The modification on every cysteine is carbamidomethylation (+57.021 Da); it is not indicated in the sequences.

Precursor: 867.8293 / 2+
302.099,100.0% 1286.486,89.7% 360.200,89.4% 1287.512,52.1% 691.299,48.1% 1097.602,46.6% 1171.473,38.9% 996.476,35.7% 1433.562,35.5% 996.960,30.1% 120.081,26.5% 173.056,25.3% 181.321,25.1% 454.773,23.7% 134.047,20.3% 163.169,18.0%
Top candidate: DGEFDDW(+31.99)FESDGQR
Assignment confidence: 40%
Other possibilities: none of these, probability 60%
Neutral mass: 1733.644 Da
Identified fragments: 120.081 imm(F), 173.056 b2, 302.099 b3, 360.200 y3, 691.299 y6, 1171.473 y9, 1286.486 y10, 1433.562 y11

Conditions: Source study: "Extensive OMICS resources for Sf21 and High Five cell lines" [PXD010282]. The study's record names Spodoptera frugiperda and Trichoplusia ni. Conditions of this sample: strain: High Five; material: cells; extract: tryptic peptides, high pH reversed-phase prefractionated; method: MaxQuant Andromeda peak list, HCD FTMS. Protein digestion was performed with trypsin. Where isotope peaks gave a fragment's charge, it was converted to its singly charged m/z.